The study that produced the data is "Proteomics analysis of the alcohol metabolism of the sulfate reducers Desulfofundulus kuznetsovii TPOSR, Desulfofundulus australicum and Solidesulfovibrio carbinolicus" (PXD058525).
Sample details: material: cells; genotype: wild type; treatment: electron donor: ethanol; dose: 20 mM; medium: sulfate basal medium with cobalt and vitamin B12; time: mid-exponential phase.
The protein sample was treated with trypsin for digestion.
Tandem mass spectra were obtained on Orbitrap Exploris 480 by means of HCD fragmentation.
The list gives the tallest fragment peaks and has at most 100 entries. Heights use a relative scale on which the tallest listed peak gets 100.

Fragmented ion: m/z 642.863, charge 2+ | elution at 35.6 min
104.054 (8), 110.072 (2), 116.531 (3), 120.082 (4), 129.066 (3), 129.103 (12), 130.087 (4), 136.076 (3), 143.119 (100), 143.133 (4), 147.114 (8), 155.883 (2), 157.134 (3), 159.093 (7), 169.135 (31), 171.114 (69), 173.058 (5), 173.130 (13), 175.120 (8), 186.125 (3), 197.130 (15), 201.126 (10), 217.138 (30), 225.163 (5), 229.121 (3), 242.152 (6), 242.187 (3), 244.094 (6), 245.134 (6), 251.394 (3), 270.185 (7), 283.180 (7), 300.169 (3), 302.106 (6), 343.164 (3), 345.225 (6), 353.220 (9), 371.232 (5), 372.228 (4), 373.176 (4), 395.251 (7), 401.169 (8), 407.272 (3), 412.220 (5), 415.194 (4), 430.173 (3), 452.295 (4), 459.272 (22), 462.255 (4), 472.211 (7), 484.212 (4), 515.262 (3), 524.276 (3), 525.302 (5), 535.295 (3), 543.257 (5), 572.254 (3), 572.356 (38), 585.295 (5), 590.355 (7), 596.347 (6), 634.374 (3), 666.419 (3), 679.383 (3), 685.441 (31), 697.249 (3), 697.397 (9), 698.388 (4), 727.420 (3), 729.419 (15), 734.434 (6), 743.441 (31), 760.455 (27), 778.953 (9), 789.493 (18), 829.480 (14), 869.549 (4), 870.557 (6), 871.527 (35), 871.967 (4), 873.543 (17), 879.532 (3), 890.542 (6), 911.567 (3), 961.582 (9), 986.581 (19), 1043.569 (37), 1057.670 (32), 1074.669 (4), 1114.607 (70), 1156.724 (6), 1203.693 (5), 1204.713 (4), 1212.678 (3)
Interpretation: AVAGDWLLNGIR - confident
Theoretical neutral mass: 1283.6986 Da
Matched intensity: 44%
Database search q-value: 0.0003
Interpreted peaks: y1 = 175.120 | y3 = 345.225 | y4 = 459.272 | y5 = 572.356 | y6 = 685.441 | y7 = 871.527 | y9 = 1043.569 | y10 = 1114.607 | b2 = 171.114 | b3 = 242.152 | a2 = 143.119 | int(AG) = 129.066 | int(GD) = 173.058 | int(AGD) = 244.094 | int(VAGD) = 343.164 | int(AGDW) = 430.173 | immonium W = 159.093
Likely interfering peptide: GIVTVGDEVAIIGIKDTVK (3+, m/z 643.04): y1 = 147.114 | b3 = 270.185 | b4 = 371.232 | y4 = 462.255 | y5 = 590.355 | y8 = 873.543 | y10 = 1057.670